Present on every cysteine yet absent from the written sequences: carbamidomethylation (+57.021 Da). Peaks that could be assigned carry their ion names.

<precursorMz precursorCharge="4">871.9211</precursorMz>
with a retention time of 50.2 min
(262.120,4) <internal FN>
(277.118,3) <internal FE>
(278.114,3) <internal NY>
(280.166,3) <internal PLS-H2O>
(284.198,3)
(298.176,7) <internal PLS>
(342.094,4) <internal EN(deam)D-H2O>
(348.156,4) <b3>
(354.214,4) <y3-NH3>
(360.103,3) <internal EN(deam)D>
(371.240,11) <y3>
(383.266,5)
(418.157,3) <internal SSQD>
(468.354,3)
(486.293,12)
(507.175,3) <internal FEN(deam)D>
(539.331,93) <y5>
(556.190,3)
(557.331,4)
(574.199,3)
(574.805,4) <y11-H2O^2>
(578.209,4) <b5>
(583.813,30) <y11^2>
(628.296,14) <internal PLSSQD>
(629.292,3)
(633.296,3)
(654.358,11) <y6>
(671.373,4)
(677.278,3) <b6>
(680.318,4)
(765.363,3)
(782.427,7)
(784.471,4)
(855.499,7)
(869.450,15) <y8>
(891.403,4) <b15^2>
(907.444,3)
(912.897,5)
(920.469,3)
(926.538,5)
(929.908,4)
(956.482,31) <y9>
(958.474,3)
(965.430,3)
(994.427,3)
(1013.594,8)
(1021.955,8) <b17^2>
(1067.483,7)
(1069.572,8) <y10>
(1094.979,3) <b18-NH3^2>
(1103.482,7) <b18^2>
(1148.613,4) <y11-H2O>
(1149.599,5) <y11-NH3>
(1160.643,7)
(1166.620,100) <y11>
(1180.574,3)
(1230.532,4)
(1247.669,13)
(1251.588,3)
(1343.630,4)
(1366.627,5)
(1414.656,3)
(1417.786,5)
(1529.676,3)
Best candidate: AFEN(deam)DVDALCNLRDFFNYLPLSSQDPAPVR (probable)
Elemental formula: C155H230N40O50S
Error: +4.2 ppm
Intensity explained: 71%
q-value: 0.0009
Protein match: Propionyl-CoA carboxylase beta chain, mitochondrial (PCCB, P05166)
Location: 260-289
Species: Homo sapiens
Precursor neutral mass: 3483.655 Da
Order not shown by the fragments: A1-E3, N4-D5, D7-F15, F16-N17, S23-Q24, P26-A27, P28-R30

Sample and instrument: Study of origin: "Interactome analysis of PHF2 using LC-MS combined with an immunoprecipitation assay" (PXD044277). Source species: Homo sapiens. Sample conditions: strain: HepG2; material: cells; genotype: overexpression of Flag/SBP-tagged PHF2; extract: streptavidin affinity pull-down; treatment: bait: Flag/SBP-PHF2. Proteolysis: trypsin. Spectra were recorded on Q Exactive using HCD fragmentation.